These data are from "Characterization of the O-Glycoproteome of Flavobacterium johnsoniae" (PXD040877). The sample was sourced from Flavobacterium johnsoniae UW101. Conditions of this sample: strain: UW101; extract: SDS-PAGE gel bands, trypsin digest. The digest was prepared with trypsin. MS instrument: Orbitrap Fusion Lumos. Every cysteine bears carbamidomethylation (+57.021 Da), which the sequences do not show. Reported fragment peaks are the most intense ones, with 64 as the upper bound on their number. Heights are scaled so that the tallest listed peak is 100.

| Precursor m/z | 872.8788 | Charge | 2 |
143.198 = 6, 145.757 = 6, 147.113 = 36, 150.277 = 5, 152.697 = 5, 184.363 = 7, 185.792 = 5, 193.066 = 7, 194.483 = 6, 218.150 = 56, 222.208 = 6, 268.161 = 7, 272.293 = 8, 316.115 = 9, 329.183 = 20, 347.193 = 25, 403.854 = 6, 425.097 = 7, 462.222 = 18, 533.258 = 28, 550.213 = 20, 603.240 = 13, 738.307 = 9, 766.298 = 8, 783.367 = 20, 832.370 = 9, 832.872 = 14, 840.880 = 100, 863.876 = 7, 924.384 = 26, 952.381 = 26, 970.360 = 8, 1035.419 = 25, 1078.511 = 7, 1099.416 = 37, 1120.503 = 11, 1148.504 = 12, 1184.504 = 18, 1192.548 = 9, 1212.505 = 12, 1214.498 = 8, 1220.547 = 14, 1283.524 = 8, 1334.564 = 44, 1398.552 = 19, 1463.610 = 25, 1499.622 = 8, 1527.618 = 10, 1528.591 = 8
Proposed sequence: DSERDYWM[+15.9949]IADEAK
Posterior probability: 0.99
Not ruled out: none
Mods: oxidation on M8 | Chemical formula: C74H109N19O28S | Error: +1.2 ppm | Intensity explained: 77% | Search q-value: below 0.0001 | Neutral mass: 1743.743 Da
Fragment ions: y1 (147.11), y2 (218.15), ADE internal (316.12), y3-H2O (329.18), y3 (347.19), y4 (462.22), y5 (533.26), b8++ (550.21), b5 (603.24), a6 (738.31), b6 (766.30), prec-CH4SO++ (840.88), prec-H2O++ (863.88), a7 (924.38), b7 (952.38), b8-CH4SO (1035.42), b8 (1099.42), b9-CH4SO (1148.50), a9 (1184.50), b9 (1212.51), b10 (1283.52), b11-CH4SO (1334.56), b11 (1398.55), b12-CH4SO (1463.61), a12 (1499.62), b12 (1527.62)